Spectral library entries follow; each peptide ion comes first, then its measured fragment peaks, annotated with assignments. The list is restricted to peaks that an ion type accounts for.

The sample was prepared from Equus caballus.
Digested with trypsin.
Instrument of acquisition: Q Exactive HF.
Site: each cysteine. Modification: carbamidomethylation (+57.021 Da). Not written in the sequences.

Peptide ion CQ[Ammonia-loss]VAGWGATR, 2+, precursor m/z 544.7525
143.1184 46 int. VA-CO
158.0927 50 y1-NH3
159.0921 123 immonium W
171.1132 43 int. VA
175.1195 175 y1
216.1135 30 int. GW-CO
228.1352 14 int. VAG
230.1145 13 int. GAT
244.0757 186 a2
244.1082 64 int. GW
259.1408 115 y2-NH3
272.0706 999 b2
276.1672 76 y2
301.1313 64 int. GWG
315.1460 13 int. AGW
330.1782 30 y3-NH3
343.1443 275 a3
347.2040 47 y3
371.1393 533 b3
372.1669 32 int. AGWG
387.2000 59 y4-NH3
404.2261 500 y4
442.1772 120 b4
499.1973 30 b5
573.2795 36 y5-NH3
590.3058 232 y5
630.3021 51 y6-NH3
647.3275 919 y6
700.3530 12 y7-H2O
701.3414 14 y7-NH3
718.3647 621 y7
817.4344 110 y8
Probability: 90%